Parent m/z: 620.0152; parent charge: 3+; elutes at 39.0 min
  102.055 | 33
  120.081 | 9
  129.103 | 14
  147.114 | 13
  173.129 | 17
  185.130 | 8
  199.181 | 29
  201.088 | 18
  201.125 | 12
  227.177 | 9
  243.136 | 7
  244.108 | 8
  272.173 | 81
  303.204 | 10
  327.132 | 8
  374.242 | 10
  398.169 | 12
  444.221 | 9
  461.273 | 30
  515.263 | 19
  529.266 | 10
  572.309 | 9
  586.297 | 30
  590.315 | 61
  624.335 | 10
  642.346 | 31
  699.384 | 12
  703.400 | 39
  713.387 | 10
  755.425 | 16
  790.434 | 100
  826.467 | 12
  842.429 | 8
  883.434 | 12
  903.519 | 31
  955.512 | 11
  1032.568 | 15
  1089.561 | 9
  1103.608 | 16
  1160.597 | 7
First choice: LIDQTAIAELSLESAGVK
Posterior probability: 0.99
Mods: none
Monoisotopic mass: 1857.0095 Da
Precursor error: +7.7 ppm
Cleavages seen: 12 of 17
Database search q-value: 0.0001
From protein: Oxaloacetate decarboxylase, alpha subunit (SAMN02745219_01775, A0A1M6GL86)
Location: 482-499
Order taken from the database: D3-A6, G16-V17
Assigned peaks:
790.43 → y8
590.32 → y6
703.40 → y7
102.06 → Imm-E
903.52 → y9
642.35 → b6
461.27 → y5
199.18 → a2
201.09 → internal AE
173.13 → internal LS-CO
755.43 → b7
1103.61 → y11
1032.57 → y10
129.10 → y1-H2O
147.11 → y1
826.47 → b8
201.13 → internal LS
955.51 → b9
374.24 → y4
303.20 → y3
624.34 → b6-H2O
572.31 → y6-H2O
227.18 → b2
185.13 → internal AI
243.14 → internal EL

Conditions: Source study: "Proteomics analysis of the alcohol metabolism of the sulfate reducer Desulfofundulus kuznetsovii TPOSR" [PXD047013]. The sample was prepared from Desulfofundulus sp. TPOSR. Experimental condition: strain: TPOSR (DSM 110707); genome: GCF_011393055.1; material: cells; treatment: lactate (20 mM) as electron donor; time: mid-exponential phase. Enzyme used for proteolysis: trypsin. Acquisition: HCD on Orbitrap Exploris 480.